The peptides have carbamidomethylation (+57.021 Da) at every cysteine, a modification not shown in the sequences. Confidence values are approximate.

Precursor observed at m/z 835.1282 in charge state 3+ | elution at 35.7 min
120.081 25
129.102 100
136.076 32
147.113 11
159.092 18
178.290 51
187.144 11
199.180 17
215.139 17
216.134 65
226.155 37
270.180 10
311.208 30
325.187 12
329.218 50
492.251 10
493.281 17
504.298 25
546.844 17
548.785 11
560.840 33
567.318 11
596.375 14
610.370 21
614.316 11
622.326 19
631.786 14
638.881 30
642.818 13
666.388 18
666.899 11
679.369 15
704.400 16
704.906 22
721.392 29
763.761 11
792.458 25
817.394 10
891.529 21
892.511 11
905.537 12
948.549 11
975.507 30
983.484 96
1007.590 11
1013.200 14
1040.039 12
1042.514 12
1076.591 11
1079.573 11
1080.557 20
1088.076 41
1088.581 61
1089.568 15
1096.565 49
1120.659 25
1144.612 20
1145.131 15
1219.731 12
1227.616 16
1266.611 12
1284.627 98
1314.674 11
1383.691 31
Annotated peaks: imm(F) = 120.081 | y1-H2O = 129.102 | y1 = 147.113 | b2 = 216.134 | internal PK = 226.155 | internal LVG = 270.180 | b3-H2O = 311.208 | internal PVQ = 325.187 | b3 = 329.218 | y8 2+ = 492.251 | y4 = 493.281 | b9 2+ = 504.298 | y9 2+ = 548.785 | b10 2+ = 560.840 | b11 2+ = 610.370 | y10 2+ = 614.316 | y5 = 622.326 | b12 2+ = 638.881 | y11 2+ = 642.818 | b13 2+ = 704.400 | b13 2+ isotope = 704.906 | y6 = 721.392 | y17 2+ = 975.507 | y8 = 983.484 | b9 = 1007.590 | y19-NH3 2+ = 1079.573 | y19 2+ = 1088.076 | y19 2+ isotope = 1088.581 | y9 = 1096.565 | b10 = 1120.659 | y20 2+ = 1144.612 | b11 = 1219.731 | y10 = 1227.616 | y11-H2O = 1266.611 | y11 = 1284.627 | y12 = 1383.691
Interpretation: SKLPKPVQELVGMIFDVESMKK [firm, 99%]
Modifications: none; Molecular formula: C113H191N27O32S2; Error: +1.5 ppm; Bond coverage: 13 of 21; From protein: Poly [ADP-ribose] polymerase (Parp1, Q921K2); Position in protein: 663-684; Protein's organism: Mus musculus; Neutral mass: 2502.363 Da; Order not shown by the fragments: S1-K2, P4-K5, P6-E9, F15-D16, S19-K21

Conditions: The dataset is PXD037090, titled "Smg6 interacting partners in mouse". The material is from Mus musculus. Conditions of this sample: material: chromatoid body from testis; genotype: Smg6 germ-cell conditional knockout (Ngn3-Cre); extract: DDX4 immunoprecipitation (chromatoid body isolation). Proteins were cut into peptides with trypsin. MS/MS on LTQ Orbitrap Elite, fragmentation by HCD.